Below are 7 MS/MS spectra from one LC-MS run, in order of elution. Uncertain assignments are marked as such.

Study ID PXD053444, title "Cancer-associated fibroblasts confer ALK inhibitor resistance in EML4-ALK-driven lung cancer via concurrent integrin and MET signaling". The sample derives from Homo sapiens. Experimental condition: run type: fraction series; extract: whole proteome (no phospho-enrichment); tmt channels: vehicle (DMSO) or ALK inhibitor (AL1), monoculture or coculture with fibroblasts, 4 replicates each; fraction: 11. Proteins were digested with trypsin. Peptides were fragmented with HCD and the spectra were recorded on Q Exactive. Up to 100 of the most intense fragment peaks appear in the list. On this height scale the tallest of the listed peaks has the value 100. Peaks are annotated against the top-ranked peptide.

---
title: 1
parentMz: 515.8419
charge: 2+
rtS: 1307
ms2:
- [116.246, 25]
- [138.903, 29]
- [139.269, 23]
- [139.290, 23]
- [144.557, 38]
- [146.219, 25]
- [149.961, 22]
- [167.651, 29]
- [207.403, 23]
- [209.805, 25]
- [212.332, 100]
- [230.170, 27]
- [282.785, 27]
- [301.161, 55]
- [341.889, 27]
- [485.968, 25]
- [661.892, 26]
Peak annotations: none
Likeliest peptide: none found

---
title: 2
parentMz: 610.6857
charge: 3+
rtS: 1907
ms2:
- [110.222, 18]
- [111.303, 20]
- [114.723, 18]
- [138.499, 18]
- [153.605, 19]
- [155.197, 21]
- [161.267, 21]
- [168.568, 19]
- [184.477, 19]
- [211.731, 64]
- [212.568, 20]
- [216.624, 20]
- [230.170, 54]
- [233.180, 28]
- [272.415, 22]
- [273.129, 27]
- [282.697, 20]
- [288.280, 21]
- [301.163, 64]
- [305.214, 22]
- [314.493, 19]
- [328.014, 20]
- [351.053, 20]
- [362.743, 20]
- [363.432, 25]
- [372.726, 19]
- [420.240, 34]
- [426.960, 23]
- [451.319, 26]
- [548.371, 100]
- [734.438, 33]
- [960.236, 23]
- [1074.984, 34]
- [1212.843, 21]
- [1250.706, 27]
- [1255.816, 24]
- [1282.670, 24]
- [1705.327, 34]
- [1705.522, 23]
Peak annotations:
* 451.319 = y1
* 548.371 = y2
* 734.438 = y4
* 420.240 = b1
* 1282.670 = b6
* 305.214 = cleaved tag
Likeliest peptide: [+304.2071]-DK[+304.2071]EDGEPK[+304.2071] - 0.75

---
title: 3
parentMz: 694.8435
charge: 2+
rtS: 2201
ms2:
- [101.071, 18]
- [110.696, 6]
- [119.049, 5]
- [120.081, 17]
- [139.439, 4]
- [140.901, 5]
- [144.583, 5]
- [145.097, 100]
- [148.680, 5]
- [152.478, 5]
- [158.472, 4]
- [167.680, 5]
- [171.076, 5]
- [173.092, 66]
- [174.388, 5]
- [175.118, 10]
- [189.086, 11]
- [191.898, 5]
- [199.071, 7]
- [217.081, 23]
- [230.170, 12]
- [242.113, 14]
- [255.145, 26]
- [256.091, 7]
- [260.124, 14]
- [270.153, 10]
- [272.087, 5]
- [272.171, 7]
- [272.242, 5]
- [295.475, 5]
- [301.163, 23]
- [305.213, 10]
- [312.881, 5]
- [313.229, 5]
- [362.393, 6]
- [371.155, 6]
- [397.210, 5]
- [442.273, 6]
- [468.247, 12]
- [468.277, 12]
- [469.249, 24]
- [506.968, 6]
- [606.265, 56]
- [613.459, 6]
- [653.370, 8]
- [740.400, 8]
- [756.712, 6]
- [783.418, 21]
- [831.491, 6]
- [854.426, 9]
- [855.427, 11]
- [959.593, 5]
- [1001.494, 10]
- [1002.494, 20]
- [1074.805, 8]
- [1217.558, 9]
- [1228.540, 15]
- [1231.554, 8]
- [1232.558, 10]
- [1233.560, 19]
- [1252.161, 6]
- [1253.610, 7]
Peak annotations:
* 175.118 = y1
* 272.171 = y2
* 260.124 = y4++
* 606.265 = y5
* 468.277 = b1
* 783.418 = b4
* 255.145 = y2-NH3
* 305.213 = cleaved tag
Likeliest peptide: [+304.2071]-YLSDSC[+57.0215]SPR - 0.70

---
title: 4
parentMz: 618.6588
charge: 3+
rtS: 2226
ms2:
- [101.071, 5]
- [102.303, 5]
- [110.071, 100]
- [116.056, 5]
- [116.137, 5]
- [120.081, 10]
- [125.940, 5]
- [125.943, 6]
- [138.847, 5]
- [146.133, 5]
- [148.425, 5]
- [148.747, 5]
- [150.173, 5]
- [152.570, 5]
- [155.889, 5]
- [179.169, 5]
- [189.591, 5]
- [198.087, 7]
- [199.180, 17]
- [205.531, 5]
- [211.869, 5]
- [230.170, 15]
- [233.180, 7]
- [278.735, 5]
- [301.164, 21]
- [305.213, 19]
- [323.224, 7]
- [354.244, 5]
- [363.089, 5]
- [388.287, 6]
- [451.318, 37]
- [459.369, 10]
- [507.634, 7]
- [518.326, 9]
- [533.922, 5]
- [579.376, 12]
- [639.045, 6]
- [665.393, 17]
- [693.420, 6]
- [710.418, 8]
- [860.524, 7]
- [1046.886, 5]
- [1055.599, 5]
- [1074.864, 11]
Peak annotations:
* 451.318 = y1
* 579.376 = y2
* 693.420 = y3
* 518.326 = b2
* 665.393 = b3
* 101.071 = Q immonium
* 110.071 = H immonium
* 120.081 = F immonium
* 305.213 = cleaved tag
Likeliest peptide: [+304.2071]-VNFHEDDNQK[+304.2071] - 0.55

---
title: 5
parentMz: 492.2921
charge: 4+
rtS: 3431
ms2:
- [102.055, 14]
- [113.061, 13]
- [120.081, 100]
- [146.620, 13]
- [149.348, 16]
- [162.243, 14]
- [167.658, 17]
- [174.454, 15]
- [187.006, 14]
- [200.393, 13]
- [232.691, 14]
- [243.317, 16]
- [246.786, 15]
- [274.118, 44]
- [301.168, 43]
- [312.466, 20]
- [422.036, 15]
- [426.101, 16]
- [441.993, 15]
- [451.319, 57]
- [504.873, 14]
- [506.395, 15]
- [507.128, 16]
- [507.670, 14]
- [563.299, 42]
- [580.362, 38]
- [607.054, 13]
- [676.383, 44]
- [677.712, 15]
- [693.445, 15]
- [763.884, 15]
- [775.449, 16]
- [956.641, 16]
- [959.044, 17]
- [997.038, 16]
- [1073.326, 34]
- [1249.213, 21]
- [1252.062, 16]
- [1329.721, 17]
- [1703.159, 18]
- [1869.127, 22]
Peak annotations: none
Likeliest peptide: no reliable match

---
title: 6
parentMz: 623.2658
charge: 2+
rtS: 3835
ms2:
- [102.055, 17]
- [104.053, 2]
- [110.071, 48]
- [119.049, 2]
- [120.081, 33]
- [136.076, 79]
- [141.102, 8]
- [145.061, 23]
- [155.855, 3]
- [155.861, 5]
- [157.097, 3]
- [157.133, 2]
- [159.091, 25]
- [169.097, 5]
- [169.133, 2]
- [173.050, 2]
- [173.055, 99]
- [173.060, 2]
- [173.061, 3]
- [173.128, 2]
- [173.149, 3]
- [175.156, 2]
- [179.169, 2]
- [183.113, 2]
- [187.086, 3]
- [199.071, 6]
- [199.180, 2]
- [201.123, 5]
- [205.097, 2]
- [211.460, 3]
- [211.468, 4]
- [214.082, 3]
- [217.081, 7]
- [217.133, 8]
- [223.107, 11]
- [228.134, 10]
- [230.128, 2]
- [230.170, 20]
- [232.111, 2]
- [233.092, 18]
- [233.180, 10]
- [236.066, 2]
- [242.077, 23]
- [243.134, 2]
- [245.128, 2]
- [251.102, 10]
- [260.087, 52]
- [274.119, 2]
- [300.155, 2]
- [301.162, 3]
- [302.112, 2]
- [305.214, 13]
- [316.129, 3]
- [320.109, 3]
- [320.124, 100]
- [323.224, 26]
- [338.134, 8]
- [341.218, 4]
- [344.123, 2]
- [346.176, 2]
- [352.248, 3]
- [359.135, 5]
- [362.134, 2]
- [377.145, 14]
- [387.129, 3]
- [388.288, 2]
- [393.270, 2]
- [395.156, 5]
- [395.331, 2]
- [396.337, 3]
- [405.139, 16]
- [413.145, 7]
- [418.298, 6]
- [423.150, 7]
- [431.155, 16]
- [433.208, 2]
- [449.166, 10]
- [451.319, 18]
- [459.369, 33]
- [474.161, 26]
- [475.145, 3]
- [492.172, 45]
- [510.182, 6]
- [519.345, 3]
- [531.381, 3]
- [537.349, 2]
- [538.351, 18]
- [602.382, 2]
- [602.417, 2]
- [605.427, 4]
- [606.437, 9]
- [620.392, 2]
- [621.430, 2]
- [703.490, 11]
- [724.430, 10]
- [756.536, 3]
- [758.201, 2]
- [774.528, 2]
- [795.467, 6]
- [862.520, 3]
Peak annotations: none
Likeliest peptide: no reliable match

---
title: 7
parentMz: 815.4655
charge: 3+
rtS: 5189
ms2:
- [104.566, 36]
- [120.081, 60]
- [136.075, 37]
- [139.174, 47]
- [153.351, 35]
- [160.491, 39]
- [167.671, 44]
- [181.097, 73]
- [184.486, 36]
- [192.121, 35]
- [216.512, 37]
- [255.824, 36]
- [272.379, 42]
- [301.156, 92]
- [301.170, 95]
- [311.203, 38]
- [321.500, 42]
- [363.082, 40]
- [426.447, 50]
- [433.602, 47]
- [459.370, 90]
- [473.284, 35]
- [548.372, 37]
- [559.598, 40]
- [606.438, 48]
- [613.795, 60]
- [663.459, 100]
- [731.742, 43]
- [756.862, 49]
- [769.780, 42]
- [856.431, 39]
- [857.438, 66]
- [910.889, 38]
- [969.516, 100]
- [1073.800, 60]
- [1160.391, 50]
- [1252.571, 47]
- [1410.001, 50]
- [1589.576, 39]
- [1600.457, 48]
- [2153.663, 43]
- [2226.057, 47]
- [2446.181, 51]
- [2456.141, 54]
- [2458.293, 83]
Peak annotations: none
Likeliest peptide: no confident match